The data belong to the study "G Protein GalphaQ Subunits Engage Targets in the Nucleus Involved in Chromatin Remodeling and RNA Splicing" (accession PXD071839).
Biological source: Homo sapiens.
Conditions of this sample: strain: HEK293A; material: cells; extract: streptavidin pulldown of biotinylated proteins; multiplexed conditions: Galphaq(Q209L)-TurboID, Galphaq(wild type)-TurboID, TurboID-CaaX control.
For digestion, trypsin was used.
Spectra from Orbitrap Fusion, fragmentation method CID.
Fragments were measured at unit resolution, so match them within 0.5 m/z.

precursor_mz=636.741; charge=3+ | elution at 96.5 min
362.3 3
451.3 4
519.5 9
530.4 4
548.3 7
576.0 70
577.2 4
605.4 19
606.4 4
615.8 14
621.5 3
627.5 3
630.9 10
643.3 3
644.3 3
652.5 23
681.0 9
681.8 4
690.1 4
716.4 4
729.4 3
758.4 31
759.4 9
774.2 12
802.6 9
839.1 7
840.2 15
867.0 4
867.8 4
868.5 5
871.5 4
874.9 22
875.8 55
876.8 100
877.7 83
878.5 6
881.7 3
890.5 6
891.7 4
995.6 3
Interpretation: [+304.2071]-GPALDIK[+304.2071]GPK[+304.2071]
How sure: 0.99
PTMs: a TMTpro tag on the N-terminus, a TMTpro tag on K7 and a TMTpro tag on K10
Calculated monoisotopic mass: 1907.2026 Da
Matched intensity: 38%
Backbone bonds with an ion: 8 of 9
Residues the ladder does not order: P2-A3
Labelled peaks:
b1: 362.3
y1: 451.3
y4++: 519.5
y2: 548.3
y5++: 576.0
y3: 605.4
y3 iso1: 606.4
parent-H2O+++: 630.9
b4: 643.3
b7++: 652.5
b8++ or y7-H2O++: 681.0
y7++: 690.1
b9++: 729.4
b5: 758.4
b5 iso1: 759.4
y9++: 774.2
b6: 871.5